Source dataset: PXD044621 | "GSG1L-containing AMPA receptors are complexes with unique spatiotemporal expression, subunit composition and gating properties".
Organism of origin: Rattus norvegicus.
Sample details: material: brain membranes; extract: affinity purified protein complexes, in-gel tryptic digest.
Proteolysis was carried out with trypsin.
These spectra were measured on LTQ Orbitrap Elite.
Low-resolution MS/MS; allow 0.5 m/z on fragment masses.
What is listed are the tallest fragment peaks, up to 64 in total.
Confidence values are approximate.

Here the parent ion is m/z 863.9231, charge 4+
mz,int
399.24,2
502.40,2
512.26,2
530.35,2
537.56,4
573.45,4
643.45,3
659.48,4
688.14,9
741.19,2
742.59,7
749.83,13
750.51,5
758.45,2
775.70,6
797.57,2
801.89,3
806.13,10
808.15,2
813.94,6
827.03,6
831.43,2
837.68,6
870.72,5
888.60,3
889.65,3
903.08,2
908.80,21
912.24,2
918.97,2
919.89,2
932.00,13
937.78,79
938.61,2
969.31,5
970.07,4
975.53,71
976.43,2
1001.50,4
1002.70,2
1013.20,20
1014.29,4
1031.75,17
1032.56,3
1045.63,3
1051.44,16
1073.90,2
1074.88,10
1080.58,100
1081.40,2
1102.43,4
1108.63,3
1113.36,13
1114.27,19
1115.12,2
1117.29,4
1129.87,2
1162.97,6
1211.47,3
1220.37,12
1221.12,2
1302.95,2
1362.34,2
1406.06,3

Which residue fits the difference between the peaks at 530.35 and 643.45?
The interval measures 113.10 and matches leucine or isoleucine (L/I), residue mass 113.08.

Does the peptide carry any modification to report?
No.

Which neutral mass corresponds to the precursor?
By the relation M = (m/z − 1.00728) × 4, M is 3451.663 Da.

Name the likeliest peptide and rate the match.
ITSDLLSNGIDVYPQKEFDEDAEDRLVNEK (confidence 0.99)

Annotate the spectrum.
- 1080.58: y28+++
- 937.78: b17++ or y24+++
- 975.53: y25+++
- 908.80: y23+++
- 1013.20: y26+++
- 1114.27: y29+++
- 1031.75: y17++
- 1051.44: y27+++
- 1113.36: y18++
- 1220.37: y20++
- 688.14: y17+++
- 659.48: y11++
- 643.45: b6
- 758.45: y6
- 512.26: b5-H2O
- 918.97: y15++
- 530.35: b5

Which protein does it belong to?
Septin-9 (Sept9, B2GVB4), residues 426 to 455; the same sequence is also encoded elsewhere (other genes: 1).

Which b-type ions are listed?
b5 and b6.